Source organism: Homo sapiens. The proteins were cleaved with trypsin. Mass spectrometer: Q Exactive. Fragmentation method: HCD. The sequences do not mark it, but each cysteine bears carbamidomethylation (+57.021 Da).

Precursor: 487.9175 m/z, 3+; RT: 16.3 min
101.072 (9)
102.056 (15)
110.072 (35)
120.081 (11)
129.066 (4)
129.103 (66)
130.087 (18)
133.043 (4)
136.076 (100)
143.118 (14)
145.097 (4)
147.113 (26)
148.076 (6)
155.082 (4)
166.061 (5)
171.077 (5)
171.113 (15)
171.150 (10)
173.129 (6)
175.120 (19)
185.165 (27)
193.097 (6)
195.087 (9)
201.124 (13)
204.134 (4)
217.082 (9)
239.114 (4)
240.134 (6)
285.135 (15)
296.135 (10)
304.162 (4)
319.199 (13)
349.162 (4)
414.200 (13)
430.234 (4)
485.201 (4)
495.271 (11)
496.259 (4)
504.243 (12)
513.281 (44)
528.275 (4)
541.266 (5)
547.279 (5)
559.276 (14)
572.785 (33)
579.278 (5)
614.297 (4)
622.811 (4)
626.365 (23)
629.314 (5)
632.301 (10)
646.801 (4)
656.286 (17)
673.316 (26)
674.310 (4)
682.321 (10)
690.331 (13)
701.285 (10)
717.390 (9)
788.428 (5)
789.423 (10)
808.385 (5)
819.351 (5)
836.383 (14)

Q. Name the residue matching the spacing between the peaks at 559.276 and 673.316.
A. With a residue mass of 114.043, asparagine (N) matches the gap of 114.040.

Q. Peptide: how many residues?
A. It contains 13 residues.

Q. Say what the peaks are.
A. {"147.113": "y1 +K", "319.199": "y3 +TA", "513.281": "y5 +GH", "626.365": "y6 +L", "789.423": "y7 +Y", "430.234": "b4", "559.276": "b5 +E", "673.316": "b6 +N", "836.383": "b7 +Y", "622.811": "b11++", "129.103": "y1-H2O", "130.087": "y1-NH3", "201.124": "y2-NH3", "495.271": "y5-H2O", "496.259": "y5-NH3", "240.134": "b2-H2O", "541.266": "b5-H2O", "656.286": "b6-NH3", "819.351": "b7-NH3", "614.297": "b11-NH3++", "808.385": "a7", "143.118": "LG-CO internal", "171.113": "LG internal", "195.087": "GH internal", "239.114": "HT internal", "296.135": "GHT internal", "102.056": "Imm-E", "110.072": "Imm-H", "136.076": "Imm-Y"}

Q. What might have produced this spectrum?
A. KETAENYLGHTAK - 99%

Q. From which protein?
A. Stress-70 protein, mitochondrial (HSPA9, P38646), residues 175 to 187.

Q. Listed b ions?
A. b4, b5, b6, b7 and b11.